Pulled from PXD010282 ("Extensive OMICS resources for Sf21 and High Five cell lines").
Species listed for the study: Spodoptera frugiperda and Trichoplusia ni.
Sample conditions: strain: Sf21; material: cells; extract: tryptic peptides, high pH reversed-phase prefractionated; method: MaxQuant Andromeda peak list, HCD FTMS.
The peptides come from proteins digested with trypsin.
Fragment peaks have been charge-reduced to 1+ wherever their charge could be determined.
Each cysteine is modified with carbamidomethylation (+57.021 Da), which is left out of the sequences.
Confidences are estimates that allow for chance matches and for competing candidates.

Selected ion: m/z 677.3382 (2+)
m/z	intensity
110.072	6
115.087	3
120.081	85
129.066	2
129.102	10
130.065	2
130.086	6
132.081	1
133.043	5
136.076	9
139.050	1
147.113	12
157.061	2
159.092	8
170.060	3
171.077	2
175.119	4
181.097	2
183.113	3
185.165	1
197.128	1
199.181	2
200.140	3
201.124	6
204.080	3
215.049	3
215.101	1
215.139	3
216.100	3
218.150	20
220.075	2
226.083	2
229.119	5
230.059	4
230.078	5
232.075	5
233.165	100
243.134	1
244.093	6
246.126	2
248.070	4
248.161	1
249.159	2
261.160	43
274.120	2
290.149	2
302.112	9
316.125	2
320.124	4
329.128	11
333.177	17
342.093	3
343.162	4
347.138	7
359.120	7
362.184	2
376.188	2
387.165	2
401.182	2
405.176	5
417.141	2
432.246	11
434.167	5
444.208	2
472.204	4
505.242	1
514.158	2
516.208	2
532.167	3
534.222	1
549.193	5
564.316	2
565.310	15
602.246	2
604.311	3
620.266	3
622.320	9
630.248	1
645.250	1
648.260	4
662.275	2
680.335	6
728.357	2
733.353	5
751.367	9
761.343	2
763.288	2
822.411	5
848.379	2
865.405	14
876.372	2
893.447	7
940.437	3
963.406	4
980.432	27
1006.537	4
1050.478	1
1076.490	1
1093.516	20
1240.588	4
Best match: LFIDNEW(+3.99)VDAK
Estimated probability: 0.90
Cleavages seen: 10 of 10
Assignments:
* 120.081 = imm F
* 129.102 = y1-H2O
* 130.086 = y1-NH3
* 147.113 = y1
* 159.092 = imm W
* 200.140 = y2-H2O
* 201.124 = y2-NH3
* 215.101 = int(VD)
* 218.150 = y2
* 226.083 = int(NE-H2O)
* 229.119 = int(ID)
* 230.078 = int(DN)
* 233.165 = a2
* 244.093 = int(NE)
* 261.160 = b2
* 290.149 = int(W(+3.99)V)
* 302.112 = int(EW(+3.99)-H2O)
* 320.124 = int(EW(+3.99))
* 333.177 = y3
* 343.162 = int(IDN)
* 359.120 = int(DNE)
* 376.188 = y6^2+
* 405.176 = int(W(+3.99)VD)
* 432.246 = y4
* 434.167 = int(NEW(+3.99))
* 472.204 = int(IDNE)
* 534.222 = int(EW(+3.99)VD)
* 549.193 = int(DNEW(+3.99))
* 604.311 = y5-H2O
* 622.320 = y5
* 733.353 = y6-H2O
* 751.367 = y6
* 848.379 = y7-NH3
* 865.405 = y7
* 963.406 = y8-NH3
* 980.432 = y8
* 1076.490 = y9-NH3
* 1093.516 = y9
* 1240.588 = y10